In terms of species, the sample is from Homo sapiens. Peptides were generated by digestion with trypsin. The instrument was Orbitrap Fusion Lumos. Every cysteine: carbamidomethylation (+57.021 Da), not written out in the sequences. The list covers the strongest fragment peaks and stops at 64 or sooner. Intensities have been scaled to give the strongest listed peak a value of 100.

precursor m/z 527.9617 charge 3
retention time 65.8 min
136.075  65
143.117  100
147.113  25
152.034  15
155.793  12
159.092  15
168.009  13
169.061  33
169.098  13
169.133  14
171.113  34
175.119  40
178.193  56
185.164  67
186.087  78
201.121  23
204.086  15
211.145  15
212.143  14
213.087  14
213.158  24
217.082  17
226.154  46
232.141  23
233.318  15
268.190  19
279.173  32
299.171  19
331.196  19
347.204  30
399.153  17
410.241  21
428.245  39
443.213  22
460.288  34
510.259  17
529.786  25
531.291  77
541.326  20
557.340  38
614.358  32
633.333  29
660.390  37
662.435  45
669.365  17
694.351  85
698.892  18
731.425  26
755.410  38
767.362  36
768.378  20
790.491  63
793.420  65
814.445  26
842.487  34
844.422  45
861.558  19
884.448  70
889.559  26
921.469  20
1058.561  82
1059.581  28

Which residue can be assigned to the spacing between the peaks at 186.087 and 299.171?
Measured gap 113.084 versus residue mass 113.084: a match to leucine or isoleucine (L/I).

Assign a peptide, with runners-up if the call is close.
1) GQLPKPFAEGPLATR: 99%

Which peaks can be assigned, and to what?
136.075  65 [none]
143.117  100 [none]
147.113  25 [none]
152.034  15 [none]
155.793  12 [none]
159.092  15 [none]
168.009  13 [none]
169.061  33 [b2-NH3]
169.098  13 [none]
169.133  14 [none]
171.113  34 [none]
175.119  40 [y1]
178.193  56 [none]
185.164  67 [none]
186.087  78 [b2]
201.121  23 [none]
204.086  15 [none]
211.145  15 [none]
212.143  14 [none]
213.087  14 [none]
213.158  24 [none]
217.082  17 [none]
226.154  46 [none]
232.141  23 [none]
233.318  15 [none]
268.190  19 [none]
279.173  32 [y5++]
299.171  19 [b3]
331.196  19 [none]
347.204  30 [y3]
399.153  17 [none]
410.241  21 [none]
428.245  39 [none]
443.213  22 [none]
460.288  34 [y4]
510.259  17 [none]
529.786  25 [y10++]
531.291  77 [none]
541.326  20 [none]
557.340  38 [y5]
614.358  32 [y6]
633.333  29 [none]
660.390  37 [none]
662.435  45 [none]
669.365  17 [none]
694.351  85 [none]
698.892  18 [none]
731.425  26 [none]
755.410  38 [none]
767.362  36 [none]
768.378  20 [none]
790.491  63 [none]
793.420  65 [none]
814.445  26 [y8]
842.487  34 [none]
844.422  45 [none]
861.558  19 [none]
884.448  70 [none]
889.559  26 [none]
921.469  20 [none]
1058.561  82 [y10]
1059.581  28 [none]

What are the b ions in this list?
b2 and b3.

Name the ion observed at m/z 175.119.
The peak at m/z 175.119 is assigned to y1, which represents the last residue (R), charge 1+.

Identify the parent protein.
Alpha-1,2-mannosyltransferase ALG9 (ALG9, Q9H6U8), residues 496 to 510.